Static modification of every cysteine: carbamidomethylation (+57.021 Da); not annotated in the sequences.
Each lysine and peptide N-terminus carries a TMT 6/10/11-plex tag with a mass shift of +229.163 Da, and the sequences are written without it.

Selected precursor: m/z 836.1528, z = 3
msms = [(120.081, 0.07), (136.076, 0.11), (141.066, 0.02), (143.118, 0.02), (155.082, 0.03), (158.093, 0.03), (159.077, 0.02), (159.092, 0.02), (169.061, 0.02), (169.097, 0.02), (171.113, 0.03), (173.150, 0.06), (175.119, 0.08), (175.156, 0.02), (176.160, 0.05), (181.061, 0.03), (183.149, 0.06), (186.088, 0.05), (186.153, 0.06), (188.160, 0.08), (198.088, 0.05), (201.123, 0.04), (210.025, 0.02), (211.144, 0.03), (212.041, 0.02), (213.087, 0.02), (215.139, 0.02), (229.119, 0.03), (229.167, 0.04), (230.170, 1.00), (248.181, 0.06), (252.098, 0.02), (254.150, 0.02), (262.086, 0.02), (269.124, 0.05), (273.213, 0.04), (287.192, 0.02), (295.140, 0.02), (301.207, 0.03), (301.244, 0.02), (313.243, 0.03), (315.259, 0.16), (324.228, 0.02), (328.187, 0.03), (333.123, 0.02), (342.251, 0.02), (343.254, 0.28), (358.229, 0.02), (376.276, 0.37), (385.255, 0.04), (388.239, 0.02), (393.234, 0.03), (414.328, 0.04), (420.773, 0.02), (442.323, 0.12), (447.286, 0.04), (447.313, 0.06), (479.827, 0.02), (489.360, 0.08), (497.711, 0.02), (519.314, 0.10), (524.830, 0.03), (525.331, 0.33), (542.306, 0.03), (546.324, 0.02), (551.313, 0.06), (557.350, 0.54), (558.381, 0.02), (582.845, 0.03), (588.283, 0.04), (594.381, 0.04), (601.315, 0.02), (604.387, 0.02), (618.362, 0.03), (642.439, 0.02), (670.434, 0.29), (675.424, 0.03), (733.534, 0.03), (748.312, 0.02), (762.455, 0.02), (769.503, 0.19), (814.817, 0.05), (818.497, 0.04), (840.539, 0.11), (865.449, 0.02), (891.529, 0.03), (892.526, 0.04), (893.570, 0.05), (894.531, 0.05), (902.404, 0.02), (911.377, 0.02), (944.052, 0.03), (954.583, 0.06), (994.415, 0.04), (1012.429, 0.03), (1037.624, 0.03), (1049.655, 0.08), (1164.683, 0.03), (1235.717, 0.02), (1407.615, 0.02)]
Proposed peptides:
* LVDLVANM(+15.99)AVADGVCKK (99%)
Chemical formula: C101[13C]12H195N24[15N]3O31S2
Error: +3.9 ppm
Intensity explained: 64%
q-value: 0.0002
Source protein: Glyceraldehyde 3-phosphate dehydrogenase NAD(P) binding domain-containing protein (EMIHUDRAFT_421124, R1F431)
Precursor neutral mass: 2505.437 Da
Residues whose order the peaks leave open: M8-V10, G13-V14
Fragment ions: {"int. VA-CO": 143.118, "int. AN-CO": 158.093, "int. VA": 171.113, "int. AN": 186.088, "int. DL-CO": 201.123, "int. DL": 229.119, "cleaved tag": 230.170, "int. NM(+15.99)": 262.086, "a1": 315.259, "int. VDL": 328.187, "int. ANM(+15.99)": 333.123, "b1": 343.254, "y1": 376.276, "a2": 414.328, "b2": 442.323, "y3++": 447.286, "y5++": 525.331, "b3": 557.350, "y6++": 582.845, "y7++": 618.362, "a4": 642.439, "b4": 670.434, "y2": 733.534, "b5": 769.503, "prec-CH4SO+++": 814.817, "b6": 840.539, "y3": 893.570, "b7": 954.583, "b8-CH4SO": 1037.624, "y5": 1049.655, "y6": 1164.683, "y7": 1235.717}

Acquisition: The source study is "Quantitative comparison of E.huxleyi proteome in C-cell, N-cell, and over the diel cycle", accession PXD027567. The sample was obtained from Emiliania huxleyi. Peptides were produced with trypsin as the protease. The measurements used Q Exactive HF as the mass spectrometer and HCD for fragmentation.